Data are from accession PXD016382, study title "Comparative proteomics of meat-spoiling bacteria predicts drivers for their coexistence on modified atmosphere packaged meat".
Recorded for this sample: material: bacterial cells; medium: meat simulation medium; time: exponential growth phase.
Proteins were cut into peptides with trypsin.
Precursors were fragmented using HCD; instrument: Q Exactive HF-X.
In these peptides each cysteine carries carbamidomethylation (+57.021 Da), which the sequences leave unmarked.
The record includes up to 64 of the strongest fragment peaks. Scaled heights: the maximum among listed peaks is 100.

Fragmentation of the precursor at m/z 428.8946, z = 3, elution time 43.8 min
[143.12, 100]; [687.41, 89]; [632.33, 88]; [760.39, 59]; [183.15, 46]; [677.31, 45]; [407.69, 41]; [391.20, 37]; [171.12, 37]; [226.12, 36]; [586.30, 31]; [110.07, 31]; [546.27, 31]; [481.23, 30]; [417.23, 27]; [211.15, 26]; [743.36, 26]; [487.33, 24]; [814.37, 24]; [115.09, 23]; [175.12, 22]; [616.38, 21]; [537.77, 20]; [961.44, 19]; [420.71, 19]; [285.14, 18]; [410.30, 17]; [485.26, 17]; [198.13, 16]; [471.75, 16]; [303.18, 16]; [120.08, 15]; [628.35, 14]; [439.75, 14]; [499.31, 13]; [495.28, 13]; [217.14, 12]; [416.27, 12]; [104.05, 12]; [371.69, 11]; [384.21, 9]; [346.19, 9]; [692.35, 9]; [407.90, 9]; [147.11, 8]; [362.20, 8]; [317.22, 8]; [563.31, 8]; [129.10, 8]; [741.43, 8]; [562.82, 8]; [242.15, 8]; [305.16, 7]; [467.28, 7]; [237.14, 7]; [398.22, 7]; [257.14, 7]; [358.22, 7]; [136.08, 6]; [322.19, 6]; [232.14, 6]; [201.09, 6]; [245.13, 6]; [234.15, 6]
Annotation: 175.12 y1 +R; 346.19 y3 +GN; 417.23 y4 +A; 546.27 y5 +E; 677.31 y6 +M; 814.37 y7 +H; 407.69 y7++; 961.44 y8 +F; 481.23 y8++; 537.77 y9++ +I; 586.30 y10++ +P; 391.20 y10+++; 211.15 b2 +IP; 183.15 a2; 358.22 internal PIF; 398.22 internal IFH; 495.28 internal PIFH; 104.05 immonium M; 110.07 immonium H; 120.08 immonium F
Potential peptides: {"IPIFHMEAGNR": 0.99}
Formula: C57H89N17O15S; Calculated mass: 1283.6445 Da; Backbone bonds with an ion: 9 of 10; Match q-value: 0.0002; Protein: UDP-N-acetylglucosamine 2-epimerase (Non-hydrolyzing) (wecB, A0AAW9JSX2); Location: 112-122; Protein's organism: Carnobacterium maltaromaticum; Residues the ladder does not order: G9-N10
Another precursor seems to contribute: GIAEGLGIK (2+), giving 147.11 y1; 171.12 b2; 242.15 b3; 317.22 y3; 487.33 y5; 616.38 y6; 687.41 y7